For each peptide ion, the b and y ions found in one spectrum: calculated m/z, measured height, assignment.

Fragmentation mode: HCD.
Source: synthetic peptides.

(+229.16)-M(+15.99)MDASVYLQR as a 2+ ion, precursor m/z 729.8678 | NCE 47
mz 175.119 intens 100 y1
mz 303.178 intens 14 y2
mz 377.206 intens 3 b1
mz 383.216 intens 3 y6 2+
mz 416.262 intens 14 y3
mz 508.246 intens 3 b2
mz 579.325 intens 10 y4
mz 623.273 intens 10 b3
mz 678.393 intens 11 y5
mz 694.310 intens 3 b4
mz 765.425 intens 7 y6
mz 781.342 intens 10 b5
mz 836.462 intens 48 y7
mz 880.411 intens 3 b6
mz 951.489 intens 11 y8

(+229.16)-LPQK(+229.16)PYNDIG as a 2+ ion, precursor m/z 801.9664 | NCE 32
mz 343.254 intens 67 b1
mz 440.307 intens 2 b2
mz 511.842 intens 1 b5 2+
mz 568.366 intens 4 b3
mz 593.373 intens 5 b6 2+
mz 630.843 intens 9 y9 2+
mz 650.395 intens 10 b7 2+
mz 678.309 intens 7 y6
mz 707.908 intens 100 b8 2+
mz 764.450 intens 16 b9 2+
mz 925.624 intens 6 b4
mz 1035.567 intens 7 y7
mz 1163.626 intens 2 y8
mz 1260.679 intens 52 y9

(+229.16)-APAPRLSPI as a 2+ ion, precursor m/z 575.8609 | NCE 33
mz 229.155 intens 50 y2
mz 301.207 intens 94 b1
mz 316.187 intens 8 y3
mz 361.729 intens 22 b5 2+
mz 418.271 intens 4 b6 2+
mz 425.761 intens 4 y8 2+
mz 461.787 intens 22 b7 2+
mz 469.297 intens 18 b3
mz 510.314 intens 4 b8 2+
mz 682.425 intens 7 y6
mz 753.462 intens 3 y7
mz 850.515 intens 100 y8
mz 922.567 intens 9 b7

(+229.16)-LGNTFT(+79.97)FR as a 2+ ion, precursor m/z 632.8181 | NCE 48
mz 175.119 intens 100 y1
mz 322.187 intens 43 y2
mz 343.254 intens 42 b1
mz 400.276 intens 34 b2
mz 514.319 intens 62 b3
mz 615.366 intens 37 b4
mz 762.435 intens 6 b5

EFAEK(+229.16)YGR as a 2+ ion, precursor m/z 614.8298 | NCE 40
mz 175.119 intens 100 y1
mz 232.140 intens 23 y2
mz 277.118 intens 23 b2
mz 348.155 intens 10 b3
mz 376.734 intens 19 y4 2+
mz 395.204 intens 16 y3
mz 476.774 intens 15 y6 2+
mz 550.309 intens 31 y7 2+
mz 834.456 intens 13 b5
mz 881.504 intens 10 y5
mz 952.541 intens 17 y6

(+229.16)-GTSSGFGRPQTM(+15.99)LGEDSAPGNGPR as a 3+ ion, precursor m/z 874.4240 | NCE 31
mz 490.262 intens 33 b8 2+
mz 597.310 intens 17 y6
mz 755.379 intens 100 y8
mz 933.946 intens 83 b16 2+
mz 1012.981 intens 33 b18 2+
mz 1056.470 intens 17 y11

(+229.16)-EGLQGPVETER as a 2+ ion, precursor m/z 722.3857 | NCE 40
mz 175.119 intens 100 y1
mz 304.162 intens 11 y2
mz 359.213 intens 42 b1
mz 405.209 intens 32 y3
mz 416.234 intens 45 b2
mz 529.318 intens 32 b3
mz 534.252 intens 4 y4
mz 633.320 intens 1 y5
mz 657.377 intens 27 b4
mz 714.398 intens 39 b5
mz 730.373 intens 6 y6
mz 787.394 intens 11 y7
mz 811.451 intens 3 b6
mz 910.520 intens 6 b7
mz 915.453 intens 4 y8
mz 1028.537 intens 2 y9
mz 1039.562 intens 4 b8
mz 1085.559 intens 11 y10
mz 1269.652 intens 3 b10

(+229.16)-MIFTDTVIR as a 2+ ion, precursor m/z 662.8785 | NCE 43
mz 175.119 intens 100 y1
mz 288.203 intens 11 y2
mz 352.701 intens 5 y6 2+
mz 361.211 intens 64 b1
mz 387.271 intens 6 y3
mz 474.295 intens 32 b2
mz 488.319 intens 62 y4
mz 603.346 intens 3 y5
mz 621.363 intens 15 b3
mz 704.394 intens 5 y6
mz 722.411 intens 6 b4
mz 837.438 intens 30 b5
mz 851.462 intens 6 y7
mz 938.485 intens 11 b6
mz 964.546 intens 6 y8
mz 1037.554 intens 2 b7
mz 1150.638 intens 2 b8

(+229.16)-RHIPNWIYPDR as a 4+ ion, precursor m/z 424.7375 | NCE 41
mz 175.119 intens 79 y1
mz 193.639 intens 1 b1 2+
mz 194.103 intens 6 y3 2+
mz 262.169 intens 16 b2 2+
mz 290.146 intens 10 y2
mz 318.711 intens 13 b3 2+
mz 367.237 intens 13 b4 2+
mz 386.271 intens 18 b1
mz 387.199 intens 59 y3
mz 424.259 intens 100 b5 2+
mz 517.298 intens 10 b6 2+
mz 523.330 intens 11 b2
mz 550.262 intens 46 y4
mz 636.414 intens 12 b3
mz 663.346 intens 3 y5
mz 847.510 intens 30 b5
mz 1033.589 intens 1 b6

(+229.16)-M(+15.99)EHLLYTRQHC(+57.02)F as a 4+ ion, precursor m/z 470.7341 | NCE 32
mz 166.086 intens 37 y1
mz 322.157 intens 100 b3 2+
mz 326.117 intens 65 y2
mz 377.206 intens 7 b1
mz 378.699 intens 57 b4 2+
mz 430.567 intens 9 b8 3+
mz 435.241 intens 25 b5 2+
mz 473.254 intens 20 b9 3+
mz 506.227 intens 47 y7 2+
mz 518.940 intens 48 b10 3+
mz 562.769 intens 63 y8 2+
mz 572.283 intens 7 b11 3+
mz 619.311 intens 43 y9 2+
mz 643.307 intens 50 b3
mz 645.347 intens 12 b8 2+
mz 709.377 intens 23 b9 2+
mz 777.906 intens 7 b10 2+
mz 848.383 intens 11 y6
mz 1011.447 intens 9 y7

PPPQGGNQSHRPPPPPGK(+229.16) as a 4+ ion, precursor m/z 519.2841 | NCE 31
mz 195.113 intens 4 b2
mz 265.679 intens 4 y3 2+
mz 314.205 intens 6 y4 2+
mz 362.731 intens 3 y5 2+
mz 376.276 intens 7 y1
mz 386.192 intens 13 b11 3+
mz 411.258 intens 2 y6 2+
mz 418.543 intens 62 b12 3+
mz 420.224 intens 1 b4
mz 433.297 intens 20 y2
mz 450.894 intens 77 b13 3+
mz 459.784 intens 4 y7 2+
mz 477.246 intens 2 b5
mz 483.244 intens 43 b14 3+
mz 515.595 intens 4 b15 3+
mz 530.350 intens 100 y3
mz 537.835 intens 1 y8 2+
mz 578.784 intens 13 b11 2+
mz 594.990 intens 1 y15 3+
mz 606.364 intens 4 y9 2+
mz 627.310 intens 15 b12 2+
mz 627.403 intens 24 y4
mz 648.310 intens 2 b7
mz 649.880 intens 5 y10 2+
mz 659.692 intens 9 y17 3+
mz 675.837 intens 8 b13 2+
mz 724.456 intens 2 y5
mz 827.952 intens 2 y14 2+

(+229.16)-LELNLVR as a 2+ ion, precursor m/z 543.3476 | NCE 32
mz 175.119 intens 100 y1
mz 274.187 intens 4 y2
mz 343.254 intens 18 b1
mz 387.271 intens 4 y3
mz 472.297 intens 32 b2
mz 501.314 intens 5 y4
mz 585.381 intens 17 b3
mz 614.398 intens 26 y5
mz 699.424 intens 80 b4
mz 743.441 intens 25 y6
mz 812.508 intens 79 b5
mz 911.576 intens 45 b6